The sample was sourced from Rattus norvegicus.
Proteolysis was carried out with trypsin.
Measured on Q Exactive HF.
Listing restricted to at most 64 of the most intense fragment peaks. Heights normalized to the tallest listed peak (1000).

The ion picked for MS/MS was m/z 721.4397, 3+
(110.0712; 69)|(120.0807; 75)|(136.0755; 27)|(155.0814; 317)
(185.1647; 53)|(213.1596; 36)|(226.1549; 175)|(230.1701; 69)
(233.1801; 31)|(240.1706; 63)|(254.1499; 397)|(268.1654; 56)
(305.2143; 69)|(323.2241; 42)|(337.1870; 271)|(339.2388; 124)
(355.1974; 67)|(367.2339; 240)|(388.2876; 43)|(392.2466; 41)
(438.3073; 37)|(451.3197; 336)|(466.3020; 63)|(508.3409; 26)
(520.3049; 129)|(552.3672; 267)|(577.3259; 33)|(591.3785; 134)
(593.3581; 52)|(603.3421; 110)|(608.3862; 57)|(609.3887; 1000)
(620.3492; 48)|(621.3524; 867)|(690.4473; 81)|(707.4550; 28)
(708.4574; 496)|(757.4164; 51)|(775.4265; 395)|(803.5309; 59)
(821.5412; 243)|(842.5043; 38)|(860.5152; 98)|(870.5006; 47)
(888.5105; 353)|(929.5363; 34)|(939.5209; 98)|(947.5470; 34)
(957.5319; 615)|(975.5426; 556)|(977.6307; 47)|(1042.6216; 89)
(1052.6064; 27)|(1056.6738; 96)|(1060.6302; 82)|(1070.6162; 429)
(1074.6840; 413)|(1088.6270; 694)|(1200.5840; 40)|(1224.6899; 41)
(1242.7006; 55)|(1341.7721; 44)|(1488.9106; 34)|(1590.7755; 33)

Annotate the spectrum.
609.3887 → y3
621.3524 → b3
1088.6270 → b8
957.5319 → b7-H2O
975.5426 → b7
708.4574 → y4
1070.6162 → b8-H2O
1074.6840 → y8
254.1499 → internal PGV
775.4265 → b5
888.5105 → b6
451.3197 → y1
155.0814 → internal PG
552.3672 → y2
821.5412 → y5
367.2339 → internal LPGV
591.3785 → y3-H2O
520.3049 → b2
603.3421 → b3-H2O
860.5152 → a6
1056.6738 → y8-H2O
1060.6302 → a8
690.4473 → y4-H2O
305.2143 → whole tag
355.1974 → internal PGIS
466.3020 → internal PGVLV
803.5309 → y5-H2O
268.1654 → internal PGI
1242.7006 → b10
185.1647 → internal VL-CO
593.3581 → a3
757.4164 → b5-H2O
870.5006 → b6-H2O
977.6307 → y7
1341.7721 → b11
1224.6899 → b10-H2O
392.2466 → b1
213.1596 → internal VL
947.5470 → a7

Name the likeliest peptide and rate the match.
(+304.21)-SQTPGISLPGVLVGTK(+304.21)
Reliability: 0.99

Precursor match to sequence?
With a calculated m/z of 721.4395, the error comes to +0.2 ppm.

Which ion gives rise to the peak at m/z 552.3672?
m/z 552.3672 is labelled y2, which refers to the last 2 residues (TK), charge 1+.